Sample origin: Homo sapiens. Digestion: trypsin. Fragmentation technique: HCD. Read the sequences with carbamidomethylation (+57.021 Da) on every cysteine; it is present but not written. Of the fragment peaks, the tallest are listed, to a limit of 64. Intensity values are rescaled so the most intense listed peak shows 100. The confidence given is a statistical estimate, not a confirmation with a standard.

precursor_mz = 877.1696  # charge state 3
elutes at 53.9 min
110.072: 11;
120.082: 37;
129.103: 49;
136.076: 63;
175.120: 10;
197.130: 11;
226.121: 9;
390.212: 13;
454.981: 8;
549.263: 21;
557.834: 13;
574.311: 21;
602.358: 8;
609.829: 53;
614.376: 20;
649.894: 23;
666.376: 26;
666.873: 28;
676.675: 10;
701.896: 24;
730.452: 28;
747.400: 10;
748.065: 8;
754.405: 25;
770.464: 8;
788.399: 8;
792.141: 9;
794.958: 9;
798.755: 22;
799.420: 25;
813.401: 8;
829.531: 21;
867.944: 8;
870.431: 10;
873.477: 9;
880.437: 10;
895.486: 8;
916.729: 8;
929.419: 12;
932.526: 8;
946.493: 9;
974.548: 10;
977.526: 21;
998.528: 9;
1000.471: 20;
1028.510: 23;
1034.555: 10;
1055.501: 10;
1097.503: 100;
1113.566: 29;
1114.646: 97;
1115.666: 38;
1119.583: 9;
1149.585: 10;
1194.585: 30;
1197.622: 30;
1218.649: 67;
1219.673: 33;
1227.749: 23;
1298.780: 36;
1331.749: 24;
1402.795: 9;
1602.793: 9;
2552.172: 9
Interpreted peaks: 120.08 is imm. F; 129.10 is y1-H2O; 557.83 is y11(2+); 574.31 is b11(2+); 602.36 is y6; 609.83 is b12(2+); 614.38 is y12(2+); 649.89 is y13(2+); 666.38 is b13(2+); 666.87 is b13(2+) isotope; 701.90 is b14(2+); 730.45 is y7; 770.46 is y16(2+); 829.53 is y8; 977.53 is b9; 1114.65 is y11; 1218.65 is b12; 1227.75 is y12; 1298.78 is y13; 1331.75 is b13; 1402.80 is b14
Shortlist: {"AETARLTSFIGAIAIGDLVKSTLGPK": "90%"}
PTMs: none
Calculated mass: 2628.4851 Da
Error: +0.7 ppm
Bond coverage: 10 of 25
From protein: T-complex protein 1 subunit beta (CCT2, P78371)
Organism: Homo sapiens
Measured neutral mass: 2628.487 Da